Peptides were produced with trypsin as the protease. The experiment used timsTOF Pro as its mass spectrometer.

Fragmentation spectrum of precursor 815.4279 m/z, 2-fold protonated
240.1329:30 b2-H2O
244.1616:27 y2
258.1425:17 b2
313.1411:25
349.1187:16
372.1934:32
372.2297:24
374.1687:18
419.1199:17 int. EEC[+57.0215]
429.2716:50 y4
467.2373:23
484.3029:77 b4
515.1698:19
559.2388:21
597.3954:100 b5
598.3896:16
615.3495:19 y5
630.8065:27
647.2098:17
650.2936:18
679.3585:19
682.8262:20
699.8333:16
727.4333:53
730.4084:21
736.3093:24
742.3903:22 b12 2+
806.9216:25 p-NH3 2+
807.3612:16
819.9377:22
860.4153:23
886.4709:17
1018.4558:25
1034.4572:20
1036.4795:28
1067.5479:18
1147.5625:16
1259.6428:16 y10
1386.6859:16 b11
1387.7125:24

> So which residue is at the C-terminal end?
K (lysine).

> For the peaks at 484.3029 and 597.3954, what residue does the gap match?
The observed gap, 113.0925, agrees with the residue mass of leucine or isoleucine (L/I), 113.0841.

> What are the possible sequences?
KELLLEEC[+57.0215]WGKPK
Match confidence: near certain

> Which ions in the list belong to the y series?
y2, y4, y5 and y10.

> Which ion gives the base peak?
Ion b5 is the peak at m/z 597.3954: the first 5 residues (KELLL), charge 1+.

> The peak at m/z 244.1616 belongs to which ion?
At m/z 244.1616 the ion is y2, which denotes the last 2 residues (PK), charge 1+.

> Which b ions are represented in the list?
b2, b4, b5, b11 and b12.